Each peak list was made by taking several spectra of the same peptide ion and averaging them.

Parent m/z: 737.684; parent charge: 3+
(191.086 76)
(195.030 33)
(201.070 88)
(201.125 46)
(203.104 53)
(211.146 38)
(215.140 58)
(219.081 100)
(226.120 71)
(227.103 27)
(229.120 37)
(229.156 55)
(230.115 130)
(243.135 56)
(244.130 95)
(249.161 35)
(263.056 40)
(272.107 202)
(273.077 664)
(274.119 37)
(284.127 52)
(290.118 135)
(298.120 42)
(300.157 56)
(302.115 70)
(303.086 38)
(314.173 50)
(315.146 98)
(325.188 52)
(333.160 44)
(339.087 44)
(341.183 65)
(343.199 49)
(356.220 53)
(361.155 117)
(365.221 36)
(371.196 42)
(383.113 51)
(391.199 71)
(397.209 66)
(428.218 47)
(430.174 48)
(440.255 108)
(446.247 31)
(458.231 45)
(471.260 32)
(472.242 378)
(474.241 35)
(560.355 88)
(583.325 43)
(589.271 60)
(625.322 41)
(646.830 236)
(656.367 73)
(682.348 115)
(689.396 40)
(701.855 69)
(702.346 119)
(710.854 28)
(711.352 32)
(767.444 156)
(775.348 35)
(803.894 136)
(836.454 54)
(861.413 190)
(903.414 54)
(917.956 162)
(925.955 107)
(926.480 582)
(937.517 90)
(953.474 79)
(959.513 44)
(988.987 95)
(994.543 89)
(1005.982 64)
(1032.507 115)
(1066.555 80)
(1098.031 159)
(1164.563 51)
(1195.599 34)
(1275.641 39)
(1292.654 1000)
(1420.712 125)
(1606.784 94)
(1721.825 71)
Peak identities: 230.115 (internal SAA), 300.157 (internal ALD), 343.199 (internal SAAL), 371.196 (internal AALD), 430.174 (internal DWQ), 560.355 (y5), 646.830 (y11(2+)), 689.396 (y6), 701.855 (y12-H2O(2+)), 702.346 (y12-NH3(2+)), 710.854 (y12(2+)), 711.352 (y12(2+) iso1), 803.894 (y13(2+)), 861.413 (y14(2+)), 917.956 (y15(2+)), 937.517 (y8), 953.474 (y16(2+)), 988.987 (y17(2+)), 1032.507 (y18(2+)), 1066.555 (y9), 1195.599 (y10), 1292.654 (y11), 1420.712 (y12), 1606.784 (y13), 1721.825 (y14)
Suggested sequence: M(+15.99)SAALDWQPEETFESGIRK (confidence 60%); else MSAALDW(+15.99)QPEETFESGIRK (confidence 40%)

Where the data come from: The sample material stems from Escherichia coli. The technique used to fragment the peptides was HCD.